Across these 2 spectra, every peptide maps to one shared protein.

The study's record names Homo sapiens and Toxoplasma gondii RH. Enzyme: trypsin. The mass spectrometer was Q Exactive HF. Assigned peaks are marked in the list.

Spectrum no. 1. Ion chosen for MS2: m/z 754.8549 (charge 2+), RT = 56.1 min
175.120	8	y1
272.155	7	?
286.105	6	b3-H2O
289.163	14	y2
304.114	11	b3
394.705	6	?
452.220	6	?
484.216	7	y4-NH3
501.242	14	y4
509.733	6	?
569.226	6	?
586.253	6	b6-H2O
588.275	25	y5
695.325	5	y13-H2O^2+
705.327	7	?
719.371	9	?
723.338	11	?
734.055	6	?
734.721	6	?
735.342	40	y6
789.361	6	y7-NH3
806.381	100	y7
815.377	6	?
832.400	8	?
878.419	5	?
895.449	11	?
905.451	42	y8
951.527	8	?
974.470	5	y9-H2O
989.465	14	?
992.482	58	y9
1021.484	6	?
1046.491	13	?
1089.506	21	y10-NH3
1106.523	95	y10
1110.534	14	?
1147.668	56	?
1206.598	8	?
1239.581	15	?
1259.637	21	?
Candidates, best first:
* TSDVNSVAFSPDNR	0.99

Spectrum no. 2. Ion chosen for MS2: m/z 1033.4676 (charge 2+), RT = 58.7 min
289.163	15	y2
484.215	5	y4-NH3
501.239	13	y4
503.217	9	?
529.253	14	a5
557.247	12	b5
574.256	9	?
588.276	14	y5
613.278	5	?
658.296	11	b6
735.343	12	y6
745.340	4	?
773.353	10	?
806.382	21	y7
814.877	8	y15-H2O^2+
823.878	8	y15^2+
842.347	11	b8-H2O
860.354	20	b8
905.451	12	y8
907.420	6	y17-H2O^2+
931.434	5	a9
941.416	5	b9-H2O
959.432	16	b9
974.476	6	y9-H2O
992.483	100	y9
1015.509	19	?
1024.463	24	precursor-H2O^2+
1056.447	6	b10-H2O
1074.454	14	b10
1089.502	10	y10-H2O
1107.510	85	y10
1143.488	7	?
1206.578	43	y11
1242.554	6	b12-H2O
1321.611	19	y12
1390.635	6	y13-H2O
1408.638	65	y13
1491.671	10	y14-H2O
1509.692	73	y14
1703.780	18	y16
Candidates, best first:
* SFQGHTSDVN(deam)SVAFSPDNR	0.99

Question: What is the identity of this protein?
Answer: Guanine nucleotide-binding protein (BN1205_037410, A0A0F7VB49, Toxoplasma gondii).

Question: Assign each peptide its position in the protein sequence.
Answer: SFQGHTSDVNSVAFSPDNR (105-123), TSDVNSVAFSPDNR (110-123).

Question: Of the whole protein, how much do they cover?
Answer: 6% of the protein: 19 of 321 residues.